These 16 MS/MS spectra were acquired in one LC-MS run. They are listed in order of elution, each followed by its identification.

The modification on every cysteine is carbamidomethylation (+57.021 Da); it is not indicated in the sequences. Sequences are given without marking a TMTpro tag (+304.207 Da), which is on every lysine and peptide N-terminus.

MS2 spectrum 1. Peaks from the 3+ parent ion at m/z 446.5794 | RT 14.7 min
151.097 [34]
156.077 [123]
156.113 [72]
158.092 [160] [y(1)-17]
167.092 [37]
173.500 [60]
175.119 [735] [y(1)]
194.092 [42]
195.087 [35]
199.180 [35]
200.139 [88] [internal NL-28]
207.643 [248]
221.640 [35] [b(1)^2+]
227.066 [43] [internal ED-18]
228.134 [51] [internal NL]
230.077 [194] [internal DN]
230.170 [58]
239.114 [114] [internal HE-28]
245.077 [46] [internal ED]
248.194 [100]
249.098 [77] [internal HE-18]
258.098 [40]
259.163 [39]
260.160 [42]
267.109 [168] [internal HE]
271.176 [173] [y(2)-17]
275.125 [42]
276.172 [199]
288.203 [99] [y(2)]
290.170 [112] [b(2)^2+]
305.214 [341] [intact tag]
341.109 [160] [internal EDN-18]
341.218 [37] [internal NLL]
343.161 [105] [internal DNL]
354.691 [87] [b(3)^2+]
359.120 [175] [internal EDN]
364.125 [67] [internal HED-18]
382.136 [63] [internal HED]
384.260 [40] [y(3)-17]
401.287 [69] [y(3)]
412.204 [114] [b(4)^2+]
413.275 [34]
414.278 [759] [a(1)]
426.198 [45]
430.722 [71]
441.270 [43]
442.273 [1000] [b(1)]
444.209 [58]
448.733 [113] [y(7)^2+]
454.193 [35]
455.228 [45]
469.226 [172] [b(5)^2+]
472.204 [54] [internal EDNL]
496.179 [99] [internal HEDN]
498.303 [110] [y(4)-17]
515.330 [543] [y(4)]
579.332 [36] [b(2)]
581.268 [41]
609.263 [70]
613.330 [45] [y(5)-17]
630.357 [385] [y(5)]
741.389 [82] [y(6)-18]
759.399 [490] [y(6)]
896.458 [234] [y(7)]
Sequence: HHEDNLLR [near certain, 99%]
Backbone bonds with an ion: 7 of 7; Precursor neutral mass: 1336.716 Da; Order not fixed by the main ion series: none

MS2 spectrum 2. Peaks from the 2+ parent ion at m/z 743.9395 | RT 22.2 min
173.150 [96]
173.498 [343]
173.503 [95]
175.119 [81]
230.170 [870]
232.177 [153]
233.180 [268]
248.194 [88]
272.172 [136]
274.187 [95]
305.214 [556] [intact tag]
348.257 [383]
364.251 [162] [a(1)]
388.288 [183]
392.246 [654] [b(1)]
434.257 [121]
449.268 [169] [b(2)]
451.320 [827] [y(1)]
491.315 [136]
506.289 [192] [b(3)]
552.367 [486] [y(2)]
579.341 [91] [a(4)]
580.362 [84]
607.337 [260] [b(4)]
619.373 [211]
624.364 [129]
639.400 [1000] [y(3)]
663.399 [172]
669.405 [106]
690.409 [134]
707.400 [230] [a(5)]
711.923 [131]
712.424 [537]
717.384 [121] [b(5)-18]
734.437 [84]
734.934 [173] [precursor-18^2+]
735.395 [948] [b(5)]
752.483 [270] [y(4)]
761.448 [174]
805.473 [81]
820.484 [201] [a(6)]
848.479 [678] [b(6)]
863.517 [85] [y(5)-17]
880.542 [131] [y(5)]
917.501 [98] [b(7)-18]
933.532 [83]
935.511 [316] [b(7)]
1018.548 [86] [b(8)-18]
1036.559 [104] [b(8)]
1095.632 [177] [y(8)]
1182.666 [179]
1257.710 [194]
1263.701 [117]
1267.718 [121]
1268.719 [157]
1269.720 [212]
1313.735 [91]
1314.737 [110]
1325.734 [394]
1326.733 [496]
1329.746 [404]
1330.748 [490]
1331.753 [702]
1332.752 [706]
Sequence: SGGTQISTK [near certain, 99%]
Backbone bonds with an ion: 8 of 8; Precursor neutral mass: 1485.864 Da; Order not fixed by the main ion series: none

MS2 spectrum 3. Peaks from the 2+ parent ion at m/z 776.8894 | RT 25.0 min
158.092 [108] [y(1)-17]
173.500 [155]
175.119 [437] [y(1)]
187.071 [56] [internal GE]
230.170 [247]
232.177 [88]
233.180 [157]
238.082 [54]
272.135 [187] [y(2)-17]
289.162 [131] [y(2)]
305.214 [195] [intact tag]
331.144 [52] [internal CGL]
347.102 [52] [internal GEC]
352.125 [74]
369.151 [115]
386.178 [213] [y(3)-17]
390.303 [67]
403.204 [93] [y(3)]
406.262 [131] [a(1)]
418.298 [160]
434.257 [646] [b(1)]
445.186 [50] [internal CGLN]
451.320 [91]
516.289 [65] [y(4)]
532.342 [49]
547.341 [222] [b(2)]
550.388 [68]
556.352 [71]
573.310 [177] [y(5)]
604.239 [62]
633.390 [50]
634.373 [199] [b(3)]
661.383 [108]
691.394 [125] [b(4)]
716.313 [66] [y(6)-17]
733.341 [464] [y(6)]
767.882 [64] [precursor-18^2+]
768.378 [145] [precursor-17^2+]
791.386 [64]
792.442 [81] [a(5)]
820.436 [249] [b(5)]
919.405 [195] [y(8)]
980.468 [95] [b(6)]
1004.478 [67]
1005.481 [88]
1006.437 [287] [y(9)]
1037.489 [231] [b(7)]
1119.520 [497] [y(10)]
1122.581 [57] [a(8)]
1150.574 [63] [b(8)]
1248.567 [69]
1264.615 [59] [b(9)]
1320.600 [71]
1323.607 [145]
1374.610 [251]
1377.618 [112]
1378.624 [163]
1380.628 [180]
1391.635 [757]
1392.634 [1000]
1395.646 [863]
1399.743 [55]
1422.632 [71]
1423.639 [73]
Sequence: ELSGECGLNNR [near certain, 99%]
Backbone bonds with an ion: 10 of 10; Precursor neutral mass: 1551.764 Da; Order not fixed by the main ion series: none

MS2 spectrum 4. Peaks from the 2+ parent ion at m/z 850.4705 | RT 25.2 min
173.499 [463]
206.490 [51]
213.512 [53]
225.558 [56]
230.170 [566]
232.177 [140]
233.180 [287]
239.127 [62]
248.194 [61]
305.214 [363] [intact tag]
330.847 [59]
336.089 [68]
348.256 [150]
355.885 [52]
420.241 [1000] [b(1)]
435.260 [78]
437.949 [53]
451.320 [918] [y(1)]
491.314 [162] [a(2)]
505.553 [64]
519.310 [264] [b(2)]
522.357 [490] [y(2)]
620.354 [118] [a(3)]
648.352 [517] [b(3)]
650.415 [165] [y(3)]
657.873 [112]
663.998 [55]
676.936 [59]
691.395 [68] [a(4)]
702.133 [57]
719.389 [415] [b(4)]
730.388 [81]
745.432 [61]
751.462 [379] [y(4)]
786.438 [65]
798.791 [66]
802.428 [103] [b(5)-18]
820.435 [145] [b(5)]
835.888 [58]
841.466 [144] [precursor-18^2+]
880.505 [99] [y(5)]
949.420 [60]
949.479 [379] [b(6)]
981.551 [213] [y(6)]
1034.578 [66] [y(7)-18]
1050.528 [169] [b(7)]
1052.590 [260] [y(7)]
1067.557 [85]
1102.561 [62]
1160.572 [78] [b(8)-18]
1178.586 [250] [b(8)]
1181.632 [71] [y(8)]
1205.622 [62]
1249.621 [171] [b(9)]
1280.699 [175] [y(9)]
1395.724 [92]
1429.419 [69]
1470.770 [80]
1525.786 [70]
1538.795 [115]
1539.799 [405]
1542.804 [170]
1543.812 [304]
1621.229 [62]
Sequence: DVEATETQAK [near certain, 99%]
Backbone bonds with an ion: 9 of 9; Precursor neutral mass: 1698.926 Da; Order not fixed by the main ion series: none

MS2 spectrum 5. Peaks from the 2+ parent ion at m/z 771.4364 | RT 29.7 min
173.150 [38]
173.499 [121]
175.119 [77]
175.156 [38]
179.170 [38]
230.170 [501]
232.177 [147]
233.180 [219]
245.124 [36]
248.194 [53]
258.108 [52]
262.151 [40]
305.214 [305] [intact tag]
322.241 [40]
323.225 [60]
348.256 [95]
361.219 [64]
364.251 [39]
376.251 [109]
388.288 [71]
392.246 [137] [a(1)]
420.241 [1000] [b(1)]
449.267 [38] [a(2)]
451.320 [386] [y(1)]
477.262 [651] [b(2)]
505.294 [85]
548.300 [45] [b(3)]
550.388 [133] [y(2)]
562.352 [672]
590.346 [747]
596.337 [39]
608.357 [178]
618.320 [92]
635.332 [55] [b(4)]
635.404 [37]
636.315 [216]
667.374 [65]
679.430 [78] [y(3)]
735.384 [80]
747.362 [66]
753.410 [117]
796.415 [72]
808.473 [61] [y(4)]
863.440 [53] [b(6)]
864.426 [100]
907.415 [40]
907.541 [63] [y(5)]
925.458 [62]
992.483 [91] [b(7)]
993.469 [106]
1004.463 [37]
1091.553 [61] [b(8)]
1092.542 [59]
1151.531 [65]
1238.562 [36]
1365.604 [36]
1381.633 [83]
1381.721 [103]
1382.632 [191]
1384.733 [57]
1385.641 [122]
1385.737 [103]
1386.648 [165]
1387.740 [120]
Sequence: DGASVEEVK [near certain, 99%]
Backbone bonds with an ion: 8 of 8; Precursor neutral mass: 1540.858 Da; Order not fixed by the main ion series: none

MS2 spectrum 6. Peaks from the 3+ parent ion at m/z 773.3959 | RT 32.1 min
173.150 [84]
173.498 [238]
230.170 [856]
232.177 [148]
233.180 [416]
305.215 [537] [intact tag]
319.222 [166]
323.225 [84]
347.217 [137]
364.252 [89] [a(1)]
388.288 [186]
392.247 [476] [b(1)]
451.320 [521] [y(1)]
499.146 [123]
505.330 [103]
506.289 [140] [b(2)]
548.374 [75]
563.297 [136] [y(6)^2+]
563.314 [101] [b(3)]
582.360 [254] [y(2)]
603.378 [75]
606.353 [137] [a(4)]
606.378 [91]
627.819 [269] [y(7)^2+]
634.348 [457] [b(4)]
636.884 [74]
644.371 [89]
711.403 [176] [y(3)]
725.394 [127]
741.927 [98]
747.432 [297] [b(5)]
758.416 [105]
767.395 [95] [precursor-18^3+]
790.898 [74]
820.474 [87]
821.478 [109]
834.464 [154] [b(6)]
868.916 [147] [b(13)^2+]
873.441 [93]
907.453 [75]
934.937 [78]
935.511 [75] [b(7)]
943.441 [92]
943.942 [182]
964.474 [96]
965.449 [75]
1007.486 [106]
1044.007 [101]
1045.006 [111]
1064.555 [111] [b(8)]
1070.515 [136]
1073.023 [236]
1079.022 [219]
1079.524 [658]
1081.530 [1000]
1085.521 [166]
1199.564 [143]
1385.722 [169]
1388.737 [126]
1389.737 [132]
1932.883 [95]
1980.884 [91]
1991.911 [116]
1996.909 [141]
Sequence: SNGALSTEEREEEMK [near certain, 99%]
Backbone bonds with an ion: 12 of 14; Precursor neutral mass: 2317.166 Da; Order not fixed by the main ion series: R10-E12

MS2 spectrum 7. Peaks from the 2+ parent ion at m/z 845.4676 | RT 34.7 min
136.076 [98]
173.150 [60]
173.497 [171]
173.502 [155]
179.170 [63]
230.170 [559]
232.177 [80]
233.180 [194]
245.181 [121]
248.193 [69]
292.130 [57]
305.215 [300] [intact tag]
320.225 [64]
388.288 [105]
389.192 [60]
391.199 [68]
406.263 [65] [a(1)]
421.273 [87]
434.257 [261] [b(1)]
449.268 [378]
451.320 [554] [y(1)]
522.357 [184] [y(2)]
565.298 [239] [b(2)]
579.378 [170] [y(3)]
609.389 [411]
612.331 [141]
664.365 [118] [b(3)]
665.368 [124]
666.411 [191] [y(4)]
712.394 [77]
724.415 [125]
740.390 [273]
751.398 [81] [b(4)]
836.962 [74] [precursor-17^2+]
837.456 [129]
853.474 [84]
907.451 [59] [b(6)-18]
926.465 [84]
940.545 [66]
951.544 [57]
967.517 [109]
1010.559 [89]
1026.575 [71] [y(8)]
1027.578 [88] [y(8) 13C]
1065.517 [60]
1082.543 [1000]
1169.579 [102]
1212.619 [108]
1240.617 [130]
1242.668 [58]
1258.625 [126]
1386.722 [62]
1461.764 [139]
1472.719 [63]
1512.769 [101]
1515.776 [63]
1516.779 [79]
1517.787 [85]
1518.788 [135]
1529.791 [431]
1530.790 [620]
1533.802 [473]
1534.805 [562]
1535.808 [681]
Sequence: EMVSSSVSGAK [near certain, 99%]
Backbone bonds with an ion: 8 of 10; Precursor neutral mass: 1688.921 Da; Order not fixed by the main ion series: S5-V7

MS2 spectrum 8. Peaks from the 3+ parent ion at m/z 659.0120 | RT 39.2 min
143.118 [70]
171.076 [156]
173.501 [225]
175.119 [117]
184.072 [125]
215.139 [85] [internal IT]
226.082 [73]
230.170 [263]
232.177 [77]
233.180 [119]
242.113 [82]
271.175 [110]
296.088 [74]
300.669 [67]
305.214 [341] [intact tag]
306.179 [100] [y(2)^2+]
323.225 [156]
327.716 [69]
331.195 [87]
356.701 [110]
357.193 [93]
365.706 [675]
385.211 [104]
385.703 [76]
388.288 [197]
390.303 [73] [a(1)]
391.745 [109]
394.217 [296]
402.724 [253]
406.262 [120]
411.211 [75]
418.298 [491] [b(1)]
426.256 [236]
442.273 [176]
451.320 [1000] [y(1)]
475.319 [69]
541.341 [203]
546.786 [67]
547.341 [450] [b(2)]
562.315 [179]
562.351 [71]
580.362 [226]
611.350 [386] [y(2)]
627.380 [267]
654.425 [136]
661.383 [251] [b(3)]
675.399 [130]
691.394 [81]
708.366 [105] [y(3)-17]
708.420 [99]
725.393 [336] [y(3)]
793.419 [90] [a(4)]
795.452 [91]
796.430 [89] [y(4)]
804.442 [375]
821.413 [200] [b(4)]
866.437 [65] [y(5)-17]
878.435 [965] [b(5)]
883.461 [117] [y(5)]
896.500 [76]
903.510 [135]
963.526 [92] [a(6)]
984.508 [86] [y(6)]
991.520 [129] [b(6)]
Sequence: LENCGITSANCK [near certain, 99%]
Backbone bonds with an ion: 11 of 11; Precursor neutral mass: 1974.014 Da; Order not fixed by the main ion series: none

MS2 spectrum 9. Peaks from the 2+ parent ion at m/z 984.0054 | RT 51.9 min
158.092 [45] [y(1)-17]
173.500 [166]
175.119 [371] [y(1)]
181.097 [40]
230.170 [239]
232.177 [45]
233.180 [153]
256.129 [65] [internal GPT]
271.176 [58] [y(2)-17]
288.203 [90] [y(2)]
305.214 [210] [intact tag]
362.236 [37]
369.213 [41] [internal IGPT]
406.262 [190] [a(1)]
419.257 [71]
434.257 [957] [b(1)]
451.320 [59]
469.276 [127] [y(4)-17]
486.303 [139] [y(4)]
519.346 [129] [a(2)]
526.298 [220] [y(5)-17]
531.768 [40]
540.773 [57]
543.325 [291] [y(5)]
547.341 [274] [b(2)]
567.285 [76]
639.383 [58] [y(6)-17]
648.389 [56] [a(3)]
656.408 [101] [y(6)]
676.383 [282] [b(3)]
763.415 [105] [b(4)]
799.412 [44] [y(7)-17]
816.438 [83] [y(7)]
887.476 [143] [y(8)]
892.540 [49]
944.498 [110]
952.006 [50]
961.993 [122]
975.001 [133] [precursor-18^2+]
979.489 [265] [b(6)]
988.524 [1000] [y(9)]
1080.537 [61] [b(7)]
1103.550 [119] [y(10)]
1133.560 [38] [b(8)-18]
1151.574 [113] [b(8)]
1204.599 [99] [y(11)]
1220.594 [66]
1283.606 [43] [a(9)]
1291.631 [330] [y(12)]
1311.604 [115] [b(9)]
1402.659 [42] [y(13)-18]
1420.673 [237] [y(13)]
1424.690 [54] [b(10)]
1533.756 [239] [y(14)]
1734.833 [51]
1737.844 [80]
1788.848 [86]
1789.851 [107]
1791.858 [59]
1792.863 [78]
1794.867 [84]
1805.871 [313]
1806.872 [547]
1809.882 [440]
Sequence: EIESTDTACIGPTLR [near certain, 99%]
Backbone bonds with an ion: 13 of 14; Precursor neutral mass: 1965.996 Da; Order not fixed by the main ion series: P12-T13

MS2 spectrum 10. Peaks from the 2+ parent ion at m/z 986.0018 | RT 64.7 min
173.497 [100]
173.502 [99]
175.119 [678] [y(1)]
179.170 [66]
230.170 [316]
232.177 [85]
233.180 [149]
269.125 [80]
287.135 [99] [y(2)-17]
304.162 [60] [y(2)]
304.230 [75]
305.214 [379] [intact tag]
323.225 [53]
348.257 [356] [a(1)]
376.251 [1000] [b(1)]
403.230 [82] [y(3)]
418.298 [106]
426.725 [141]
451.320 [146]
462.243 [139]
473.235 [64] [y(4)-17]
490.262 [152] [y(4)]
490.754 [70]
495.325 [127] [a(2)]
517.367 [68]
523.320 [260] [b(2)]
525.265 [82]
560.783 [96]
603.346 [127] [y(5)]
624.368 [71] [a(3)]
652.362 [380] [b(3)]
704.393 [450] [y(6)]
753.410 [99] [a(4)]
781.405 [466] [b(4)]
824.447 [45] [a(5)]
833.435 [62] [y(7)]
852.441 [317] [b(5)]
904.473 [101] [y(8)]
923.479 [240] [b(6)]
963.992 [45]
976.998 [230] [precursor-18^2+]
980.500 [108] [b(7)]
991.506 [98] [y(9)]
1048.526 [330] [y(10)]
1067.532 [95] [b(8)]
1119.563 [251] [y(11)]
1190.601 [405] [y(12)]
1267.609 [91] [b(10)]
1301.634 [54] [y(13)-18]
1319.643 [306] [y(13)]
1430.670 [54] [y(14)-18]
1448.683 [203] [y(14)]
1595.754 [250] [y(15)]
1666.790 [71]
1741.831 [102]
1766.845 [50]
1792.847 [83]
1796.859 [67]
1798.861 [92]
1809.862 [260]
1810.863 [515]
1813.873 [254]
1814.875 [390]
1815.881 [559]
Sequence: AFEEAAGSAETLSVER [near certain, 99%]
Backbone bonds with an ion: 15 of 15; Precursor neutral mass: 1969.989 Da; Order not fixed by the main ion series: none

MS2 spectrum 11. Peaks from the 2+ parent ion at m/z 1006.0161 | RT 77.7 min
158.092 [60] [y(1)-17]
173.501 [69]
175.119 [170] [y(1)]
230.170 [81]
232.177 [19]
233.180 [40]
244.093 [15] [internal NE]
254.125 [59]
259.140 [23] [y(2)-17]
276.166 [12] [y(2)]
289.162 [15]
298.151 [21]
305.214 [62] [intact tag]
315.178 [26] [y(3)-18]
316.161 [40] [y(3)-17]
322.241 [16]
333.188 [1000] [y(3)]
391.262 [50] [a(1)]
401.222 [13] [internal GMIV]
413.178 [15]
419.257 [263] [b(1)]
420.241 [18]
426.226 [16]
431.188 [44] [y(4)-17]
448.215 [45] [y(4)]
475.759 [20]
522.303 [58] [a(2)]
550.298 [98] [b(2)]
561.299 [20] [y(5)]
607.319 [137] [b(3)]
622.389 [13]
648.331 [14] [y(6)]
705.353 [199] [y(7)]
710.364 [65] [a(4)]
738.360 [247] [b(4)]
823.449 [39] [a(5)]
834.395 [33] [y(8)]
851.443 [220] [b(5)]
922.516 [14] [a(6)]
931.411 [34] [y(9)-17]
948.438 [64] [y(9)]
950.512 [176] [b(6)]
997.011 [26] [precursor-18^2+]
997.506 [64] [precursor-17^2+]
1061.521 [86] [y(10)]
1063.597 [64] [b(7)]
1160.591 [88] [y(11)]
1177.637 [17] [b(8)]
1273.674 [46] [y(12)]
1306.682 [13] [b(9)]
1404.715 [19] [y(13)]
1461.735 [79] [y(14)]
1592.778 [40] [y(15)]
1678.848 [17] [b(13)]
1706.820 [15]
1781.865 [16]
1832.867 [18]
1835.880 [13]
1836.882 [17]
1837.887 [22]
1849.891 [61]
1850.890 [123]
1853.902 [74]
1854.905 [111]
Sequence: NMGMIVINEGSLDGTR [near certain, 99%]
Backbone bonds with an ion: 15 of 15; Precursor neutral mass: 2010.018 Da; Order not fixed by the main ion series: none

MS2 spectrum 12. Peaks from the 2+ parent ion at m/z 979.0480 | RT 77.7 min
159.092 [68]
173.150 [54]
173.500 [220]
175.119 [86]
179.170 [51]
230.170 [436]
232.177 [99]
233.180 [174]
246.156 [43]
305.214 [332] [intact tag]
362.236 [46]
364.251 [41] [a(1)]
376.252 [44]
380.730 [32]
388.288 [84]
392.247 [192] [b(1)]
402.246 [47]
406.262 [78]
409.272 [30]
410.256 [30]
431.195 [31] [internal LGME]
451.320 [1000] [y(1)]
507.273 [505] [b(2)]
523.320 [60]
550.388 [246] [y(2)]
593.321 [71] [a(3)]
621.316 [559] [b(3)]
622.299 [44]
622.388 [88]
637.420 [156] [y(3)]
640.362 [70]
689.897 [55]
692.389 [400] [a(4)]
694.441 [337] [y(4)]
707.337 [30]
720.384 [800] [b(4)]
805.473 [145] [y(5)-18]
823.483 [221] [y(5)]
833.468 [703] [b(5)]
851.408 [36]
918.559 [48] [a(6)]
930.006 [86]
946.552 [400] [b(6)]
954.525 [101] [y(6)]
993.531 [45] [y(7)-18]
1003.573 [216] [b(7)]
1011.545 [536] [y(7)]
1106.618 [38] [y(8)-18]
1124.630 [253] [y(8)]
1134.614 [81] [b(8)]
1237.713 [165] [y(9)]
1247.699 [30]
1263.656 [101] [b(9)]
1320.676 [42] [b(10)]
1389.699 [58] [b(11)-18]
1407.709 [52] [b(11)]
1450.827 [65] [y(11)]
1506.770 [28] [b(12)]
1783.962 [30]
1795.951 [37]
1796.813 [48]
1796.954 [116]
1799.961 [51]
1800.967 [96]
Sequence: SDNVLLGMEGSVK [near certain, 99%]
Backbone bonds with an ion: 12 of 12; Precursor neutral mass: 1956.081 Da; Order not fixed by the main ion series: none

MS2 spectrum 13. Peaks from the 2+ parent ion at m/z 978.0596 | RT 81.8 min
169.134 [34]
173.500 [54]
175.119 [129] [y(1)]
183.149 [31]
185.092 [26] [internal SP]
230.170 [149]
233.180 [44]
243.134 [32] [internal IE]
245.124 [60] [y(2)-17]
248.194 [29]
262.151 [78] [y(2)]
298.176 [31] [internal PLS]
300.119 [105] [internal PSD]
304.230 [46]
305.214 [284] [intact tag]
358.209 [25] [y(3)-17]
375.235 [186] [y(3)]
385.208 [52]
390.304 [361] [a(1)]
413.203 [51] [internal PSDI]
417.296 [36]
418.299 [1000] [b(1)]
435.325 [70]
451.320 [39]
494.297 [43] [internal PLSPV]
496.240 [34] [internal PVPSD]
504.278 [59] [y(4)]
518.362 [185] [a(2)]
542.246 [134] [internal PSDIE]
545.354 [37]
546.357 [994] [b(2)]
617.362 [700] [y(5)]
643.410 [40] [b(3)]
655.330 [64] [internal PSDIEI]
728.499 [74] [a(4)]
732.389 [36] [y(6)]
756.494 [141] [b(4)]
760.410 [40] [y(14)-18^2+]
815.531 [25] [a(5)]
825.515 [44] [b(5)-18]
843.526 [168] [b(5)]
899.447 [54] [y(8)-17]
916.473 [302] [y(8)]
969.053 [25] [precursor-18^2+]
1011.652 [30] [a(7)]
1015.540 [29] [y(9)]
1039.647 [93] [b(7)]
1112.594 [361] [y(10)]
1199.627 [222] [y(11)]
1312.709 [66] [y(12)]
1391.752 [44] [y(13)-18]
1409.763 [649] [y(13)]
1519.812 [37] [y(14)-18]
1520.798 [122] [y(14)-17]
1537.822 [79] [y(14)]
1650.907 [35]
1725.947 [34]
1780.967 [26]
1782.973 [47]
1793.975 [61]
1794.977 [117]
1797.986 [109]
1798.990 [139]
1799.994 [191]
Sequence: LQPLSPVPSDIEISR [near certain, 99%]
Backbone bonds with an ion: 13 of 14; Precursor neutral mass: 1954.105 Da; Order not fixed by the main ion series: P8-S9

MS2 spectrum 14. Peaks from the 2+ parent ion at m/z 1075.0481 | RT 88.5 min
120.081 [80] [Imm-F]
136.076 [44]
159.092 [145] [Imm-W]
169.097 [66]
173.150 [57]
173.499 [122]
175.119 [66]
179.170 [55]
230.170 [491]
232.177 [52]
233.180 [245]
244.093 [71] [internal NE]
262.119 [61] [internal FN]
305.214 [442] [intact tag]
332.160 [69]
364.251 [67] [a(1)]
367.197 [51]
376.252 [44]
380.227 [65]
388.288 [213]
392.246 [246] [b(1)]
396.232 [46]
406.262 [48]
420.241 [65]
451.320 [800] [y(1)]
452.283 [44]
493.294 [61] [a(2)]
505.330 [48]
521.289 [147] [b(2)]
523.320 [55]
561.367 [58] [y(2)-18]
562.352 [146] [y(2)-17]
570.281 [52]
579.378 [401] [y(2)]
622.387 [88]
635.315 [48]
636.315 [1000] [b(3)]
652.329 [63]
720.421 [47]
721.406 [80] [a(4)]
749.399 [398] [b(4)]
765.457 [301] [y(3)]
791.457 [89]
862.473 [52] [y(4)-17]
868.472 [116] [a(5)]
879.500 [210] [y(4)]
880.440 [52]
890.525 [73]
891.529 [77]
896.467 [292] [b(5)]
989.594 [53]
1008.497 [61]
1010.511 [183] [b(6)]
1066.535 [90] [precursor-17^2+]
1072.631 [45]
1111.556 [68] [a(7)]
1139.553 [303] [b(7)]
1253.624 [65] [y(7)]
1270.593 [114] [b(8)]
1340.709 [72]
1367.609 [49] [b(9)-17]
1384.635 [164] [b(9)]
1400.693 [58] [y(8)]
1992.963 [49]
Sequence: SEDLFNEMNWQK [near certain, 99%]
Backbone bonds with an ion: 11 of 11; Precursor neutral mass: 2148.082 Da; Order not fixed by the main ion series: none

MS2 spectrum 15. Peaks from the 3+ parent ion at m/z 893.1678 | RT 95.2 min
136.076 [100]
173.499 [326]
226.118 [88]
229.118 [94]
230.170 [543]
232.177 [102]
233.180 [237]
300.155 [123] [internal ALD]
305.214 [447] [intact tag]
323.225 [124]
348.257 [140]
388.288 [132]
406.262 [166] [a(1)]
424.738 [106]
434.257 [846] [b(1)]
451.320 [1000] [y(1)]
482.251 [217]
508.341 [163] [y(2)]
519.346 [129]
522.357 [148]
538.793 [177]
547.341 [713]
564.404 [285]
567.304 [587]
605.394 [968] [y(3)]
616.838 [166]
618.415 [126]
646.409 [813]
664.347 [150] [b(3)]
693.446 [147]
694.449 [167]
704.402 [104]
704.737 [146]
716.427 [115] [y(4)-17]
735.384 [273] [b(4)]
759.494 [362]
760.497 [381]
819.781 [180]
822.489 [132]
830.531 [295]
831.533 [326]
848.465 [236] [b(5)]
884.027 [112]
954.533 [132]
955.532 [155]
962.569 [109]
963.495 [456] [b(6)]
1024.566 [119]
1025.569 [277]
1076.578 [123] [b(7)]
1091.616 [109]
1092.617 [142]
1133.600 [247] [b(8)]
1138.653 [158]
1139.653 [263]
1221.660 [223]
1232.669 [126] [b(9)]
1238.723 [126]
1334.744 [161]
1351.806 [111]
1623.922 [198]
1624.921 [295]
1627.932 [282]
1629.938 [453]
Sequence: ETEALDLGVLGEALTQQPGK [near certain, 99%]
Backbone bonds with an ion: 11 of 19; Precursor neutral mass: 2676.482 Da; Order not fixed by the main ion series: T2-E3, L10-Q17
Another precursor seems to contribute: ELVIAMEELK (2+, m/z 892.03): 547.341: b(2); 564.404: y(2); 646.409: b(3); 693.446: y(3); 759.494: b(4); 822.489: y(4); 830.531: b(5); 1024.566: y(6)

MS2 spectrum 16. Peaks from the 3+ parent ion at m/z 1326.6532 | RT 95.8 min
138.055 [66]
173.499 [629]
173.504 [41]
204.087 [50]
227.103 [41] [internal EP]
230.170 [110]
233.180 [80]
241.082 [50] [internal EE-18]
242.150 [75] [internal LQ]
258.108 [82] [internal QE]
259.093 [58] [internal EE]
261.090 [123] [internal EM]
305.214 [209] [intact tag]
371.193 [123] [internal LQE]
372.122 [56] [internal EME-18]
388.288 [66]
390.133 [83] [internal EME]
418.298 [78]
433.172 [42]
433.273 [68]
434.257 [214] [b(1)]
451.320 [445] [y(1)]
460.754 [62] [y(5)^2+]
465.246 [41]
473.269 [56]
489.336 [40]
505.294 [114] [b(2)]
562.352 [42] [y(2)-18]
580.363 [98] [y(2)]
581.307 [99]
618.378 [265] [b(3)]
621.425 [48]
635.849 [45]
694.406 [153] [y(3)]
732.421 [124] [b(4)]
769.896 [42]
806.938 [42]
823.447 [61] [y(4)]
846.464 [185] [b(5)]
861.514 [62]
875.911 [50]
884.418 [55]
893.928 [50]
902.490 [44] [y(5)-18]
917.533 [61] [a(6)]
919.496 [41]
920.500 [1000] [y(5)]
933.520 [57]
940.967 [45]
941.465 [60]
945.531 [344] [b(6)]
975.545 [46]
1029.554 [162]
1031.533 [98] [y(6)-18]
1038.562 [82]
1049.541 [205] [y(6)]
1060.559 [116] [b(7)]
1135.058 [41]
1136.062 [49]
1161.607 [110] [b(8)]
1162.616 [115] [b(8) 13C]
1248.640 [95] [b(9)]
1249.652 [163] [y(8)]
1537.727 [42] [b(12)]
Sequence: EAINNVDTSSSDFTILQEMEEASLEPENEK [near certain, 99%]
Backbone bonds with an ion: 17 of 29; Precursor neutral mass: 3976.938 Da; Order not fixed by the main ion series: S10-D12, F13-A22, S23-L24

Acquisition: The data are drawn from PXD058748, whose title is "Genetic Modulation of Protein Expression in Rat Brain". Derived from Rattus norvegicus. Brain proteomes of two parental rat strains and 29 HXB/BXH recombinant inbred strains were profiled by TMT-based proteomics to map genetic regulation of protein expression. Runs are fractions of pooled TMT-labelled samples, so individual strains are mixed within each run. Sample conditions: material: whole brain. Digestion protease: trypsin. Acquired on Orbitrap Fusion with HCD.